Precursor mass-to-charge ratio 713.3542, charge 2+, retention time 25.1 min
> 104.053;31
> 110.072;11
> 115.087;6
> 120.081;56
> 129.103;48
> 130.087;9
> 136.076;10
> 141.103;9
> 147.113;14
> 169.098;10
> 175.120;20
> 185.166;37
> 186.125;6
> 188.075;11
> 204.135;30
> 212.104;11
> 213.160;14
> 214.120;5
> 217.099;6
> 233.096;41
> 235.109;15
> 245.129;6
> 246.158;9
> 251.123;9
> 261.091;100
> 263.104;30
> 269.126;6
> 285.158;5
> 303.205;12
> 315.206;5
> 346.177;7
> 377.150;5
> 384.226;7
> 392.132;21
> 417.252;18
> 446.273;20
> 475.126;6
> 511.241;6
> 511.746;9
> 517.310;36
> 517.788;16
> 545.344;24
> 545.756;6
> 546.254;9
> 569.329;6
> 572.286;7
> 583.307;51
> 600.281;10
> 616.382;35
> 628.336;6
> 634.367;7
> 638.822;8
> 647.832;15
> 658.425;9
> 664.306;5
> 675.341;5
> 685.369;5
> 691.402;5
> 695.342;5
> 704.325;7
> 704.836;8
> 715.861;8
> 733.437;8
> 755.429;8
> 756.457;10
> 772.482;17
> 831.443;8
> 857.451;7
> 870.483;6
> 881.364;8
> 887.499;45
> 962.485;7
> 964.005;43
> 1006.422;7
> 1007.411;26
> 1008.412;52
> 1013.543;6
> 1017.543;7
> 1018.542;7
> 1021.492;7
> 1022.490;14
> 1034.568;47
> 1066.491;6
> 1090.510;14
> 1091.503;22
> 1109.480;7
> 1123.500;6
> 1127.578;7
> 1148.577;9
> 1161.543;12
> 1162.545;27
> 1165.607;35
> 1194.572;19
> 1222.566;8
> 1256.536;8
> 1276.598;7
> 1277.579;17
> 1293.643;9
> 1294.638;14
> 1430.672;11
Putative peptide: MEMFDNIKNVGK [99%]
Modified residues: none
Formula: C61H100N16O19S2
Precursor mass error: +10.3 ppm
Backbone bonds with an ion: 10 of 11
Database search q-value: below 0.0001
Protein's organism: Methanococcus maripaludis
Precursor neutral mass: 1424.694 Da
Order not shown by the fragments: D5-N6
Assigned peaks: 147.11 y1, 204.14 y2, 303.21 y3, 417.25 y4, 545.34 y5, 658.43 y6, 887.50 y8, 1034.57 y9, 517.79 y9^2, 1165.61 y10, 583.31 y10^2, 647.83 y11^2, 261.09 b2, 392.13 b3, 881.36 b7, 1123.50 b9, 1222.57 b10, 129.10 y1-H2O, 130.09 y1-NH3, 186.13 y2-H2O, 1017.54 y9-NH3, 1148.58 y10-NH3, 638.82 y11-H2O^2, 233.10 a2, 1194.57 a10, 704.84 prec-NH3^2, 214.12 int(NV), 235.11 int(FD-CO), 263.10 int(FD), 377.15 int(FDN), 104.05 imm(M), 120.08 imm(F), 1018.54 y9-NH3 13C

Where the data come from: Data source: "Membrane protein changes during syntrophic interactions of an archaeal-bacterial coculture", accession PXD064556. The study covers Nitratidesulfovibrio vulgaris str. Hildenborough and Methanococcus maripaludis S2. Experimental condition: material: whole cells; medium: CCMA medium, anaerobic, 37 °C; time: stationary phase. Cleavage enzyme: trypsin. How were the spectra acquired? On Orbitrap Exploris 480, using HCD.